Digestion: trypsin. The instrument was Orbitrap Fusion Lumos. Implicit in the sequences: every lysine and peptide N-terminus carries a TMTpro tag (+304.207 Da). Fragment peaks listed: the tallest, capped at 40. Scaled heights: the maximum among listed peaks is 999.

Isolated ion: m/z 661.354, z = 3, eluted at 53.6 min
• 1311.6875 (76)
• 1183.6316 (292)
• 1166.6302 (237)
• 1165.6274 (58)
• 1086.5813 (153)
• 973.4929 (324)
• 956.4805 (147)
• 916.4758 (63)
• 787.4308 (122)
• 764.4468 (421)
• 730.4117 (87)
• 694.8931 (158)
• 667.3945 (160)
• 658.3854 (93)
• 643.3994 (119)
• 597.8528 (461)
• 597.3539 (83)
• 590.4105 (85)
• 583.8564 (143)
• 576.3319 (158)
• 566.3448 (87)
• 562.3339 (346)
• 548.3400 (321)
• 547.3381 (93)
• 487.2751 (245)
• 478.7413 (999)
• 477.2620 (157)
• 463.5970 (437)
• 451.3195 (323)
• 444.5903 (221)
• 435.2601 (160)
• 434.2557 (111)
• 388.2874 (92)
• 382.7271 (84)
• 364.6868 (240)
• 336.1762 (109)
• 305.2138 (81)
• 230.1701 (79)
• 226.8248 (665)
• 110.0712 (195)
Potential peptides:
  HNDGLDYVPTDK: 99%
Intensity explained: 37% | Bonds covered: 7 of 11 | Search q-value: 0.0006 | Residues the ladder does not order: H1-D3, L5-D6, Y7-V8
Peak assignments:
y1+	451.32
y2+	566.34
y3+	667.39
y4+	764.45
y4++	382.73
b3++	336.18
b4++	364.69
b6+	956.48
b6++	478.74
y2-H2O+	548.34
imm. H	110.07
whole tag	305.21
Probably mixed in: AGKEEAHGAPLGEEEVALAR (4+, m/z 661.37): y6+ 658.39, y7+ 787.43, y8+ 916.48, y9+ 973.49, y10+ 1086.58, y11+ 1183.63, y13+ 1311.69